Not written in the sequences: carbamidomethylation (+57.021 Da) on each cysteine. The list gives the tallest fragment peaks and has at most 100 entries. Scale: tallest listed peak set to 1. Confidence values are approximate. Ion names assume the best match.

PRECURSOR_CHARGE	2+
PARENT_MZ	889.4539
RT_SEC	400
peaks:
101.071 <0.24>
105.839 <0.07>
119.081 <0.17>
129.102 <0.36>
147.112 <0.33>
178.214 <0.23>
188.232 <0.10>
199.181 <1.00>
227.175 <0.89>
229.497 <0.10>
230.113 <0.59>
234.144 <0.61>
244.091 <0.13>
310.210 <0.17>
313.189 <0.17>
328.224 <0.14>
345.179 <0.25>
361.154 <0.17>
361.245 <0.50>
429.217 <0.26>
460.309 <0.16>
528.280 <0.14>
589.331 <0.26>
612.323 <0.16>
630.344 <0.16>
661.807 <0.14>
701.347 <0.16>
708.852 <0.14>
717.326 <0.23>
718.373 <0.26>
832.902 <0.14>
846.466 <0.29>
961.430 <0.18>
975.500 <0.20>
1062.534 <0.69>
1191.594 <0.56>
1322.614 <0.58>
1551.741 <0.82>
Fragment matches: 147.112: y1 +K; 234.144: y2 +S; 589.331: y5 +NLQ; 718.373: y6 +E; 846.466: y7 +K; 975.500: y8 +E; 1062.534: y9 +S; 1191.594: y10 +E; 1322.614: y11 +M; 661.807: y11(2+); 1551.741: y13 +TQ; 832.902: y14(2+) +L; 227.175: b2 +LL; 328.224: b3 +T; 708.852: b12(2+); 129.102: y1-H2O; 345.179: y3-NH3; 701.347: y6-NH3; 717.326: y12-NH3(2+); 310.210: b3-H2O; 199.181: a2; 230.113: int(TQ); 244.091: int(EN); 361.154: int(TQM); 101.071: Q immonium
Sequence: LLTQMESEKENLQSK (0.99)
Modifications: none
Intensity explained: 80%
Residues whose order the peaks leave open: N11-L12

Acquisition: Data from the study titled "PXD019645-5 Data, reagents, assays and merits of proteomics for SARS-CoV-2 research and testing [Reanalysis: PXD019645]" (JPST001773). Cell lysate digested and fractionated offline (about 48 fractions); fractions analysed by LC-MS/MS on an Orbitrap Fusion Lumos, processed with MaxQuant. Digestion protease: trypsin. The data come from Orbitrap Fusion Lumos.